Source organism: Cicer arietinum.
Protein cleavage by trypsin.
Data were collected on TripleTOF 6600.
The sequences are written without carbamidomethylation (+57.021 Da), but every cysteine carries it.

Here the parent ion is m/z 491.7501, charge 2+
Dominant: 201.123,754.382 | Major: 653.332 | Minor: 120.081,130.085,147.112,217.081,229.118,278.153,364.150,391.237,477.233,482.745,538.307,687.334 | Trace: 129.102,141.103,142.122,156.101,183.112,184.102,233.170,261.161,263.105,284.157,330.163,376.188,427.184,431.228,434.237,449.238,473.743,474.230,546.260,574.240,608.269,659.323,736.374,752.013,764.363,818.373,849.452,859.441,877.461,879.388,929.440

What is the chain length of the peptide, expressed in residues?
The peptide has 8 residues.

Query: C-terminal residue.
Lysine (K).

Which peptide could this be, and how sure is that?
1) DLTDFLMK 0.99

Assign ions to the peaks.
754.382  y_6
201.123  a_2
653.332  y_5
229.118  b_2
364.150  int(TDF)
278.153  y_2
538.307  y_4
482.745  precursor-H2O 2+
477.233  int(LTDF)
120.081  F immonium
147.112  y_1
130.085  y_1-NH3
391.237  y_3
687.334  b_6-H2O
217.081  int(TD)
330.163  b_3
376.188  int(DFL)
129.102  y_1-H2O
261.161  int(FL)
263.105  int(DF)
427.184  b_4-H2O
736.374  y_6-H2O
434.237  y_7 2+
849.452  y_7-H2O
818.373  b_7-H2O

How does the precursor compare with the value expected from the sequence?
That is an error of +1.6 ppm, since the calculated m/z is 491.7493.